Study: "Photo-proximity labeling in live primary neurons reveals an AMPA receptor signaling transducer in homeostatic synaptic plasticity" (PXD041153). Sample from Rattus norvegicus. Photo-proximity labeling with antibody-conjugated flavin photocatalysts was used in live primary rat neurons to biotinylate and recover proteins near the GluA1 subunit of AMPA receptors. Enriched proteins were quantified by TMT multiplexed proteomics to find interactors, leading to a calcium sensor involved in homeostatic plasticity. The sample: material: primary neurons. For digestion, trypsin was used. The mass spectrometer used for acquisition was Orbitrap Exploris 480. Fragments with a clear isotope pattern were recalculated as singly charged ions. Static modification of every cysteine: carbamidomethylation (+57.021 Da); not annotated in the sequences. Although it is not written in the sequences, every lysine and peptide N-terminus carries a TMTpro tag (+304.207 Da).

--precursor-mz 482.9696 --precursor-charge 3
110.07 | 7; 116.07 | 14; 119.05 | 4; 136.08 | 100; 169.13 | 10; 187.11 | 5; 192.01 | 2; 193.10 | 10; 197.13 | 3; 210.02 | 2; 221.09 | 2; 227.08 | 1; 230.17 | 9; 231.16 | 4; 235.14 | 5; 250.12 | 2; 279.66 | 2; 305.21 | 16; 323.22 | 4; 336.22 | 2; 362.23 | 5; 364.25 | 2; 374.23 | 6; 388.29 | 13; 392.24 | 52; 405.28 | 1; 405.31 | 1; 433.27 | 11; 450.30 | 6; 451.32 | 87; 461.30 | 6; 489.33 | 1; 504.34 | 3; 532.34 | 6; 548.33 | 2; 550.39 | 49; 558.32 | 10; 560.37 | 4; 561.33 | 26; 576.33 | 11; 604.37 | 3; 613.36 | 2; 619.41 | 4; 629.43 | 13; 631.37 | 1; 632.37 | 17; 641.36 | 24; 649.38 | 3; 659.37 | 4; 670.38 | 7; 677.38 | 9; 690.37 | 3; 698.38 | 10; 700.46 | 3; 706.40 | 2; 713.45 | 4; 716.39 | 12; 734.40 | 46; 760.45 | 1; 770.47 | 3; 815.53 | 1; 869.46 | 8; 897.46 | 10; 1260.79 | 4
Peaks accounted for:
116.07 → y1
187.11 → y2
305.21 → intact tag
362.23 → b1
405.28 → a2
433.27 → b2
561.33 → b3
604.37 → a4
619.41 → y3
632.37 → b4
700.46 → y4-H2O
815.53 → y5
1260.79 → b7
Top candidate: GAQAPVKAP (90%)
Chemical formula: C53[13C]14H113N13[15N]4O17; Cleavages seen: 7 of 8; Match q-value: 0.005; Neutral mass: 1445.887 Da; Order not fixed by the main ion series: P5-V6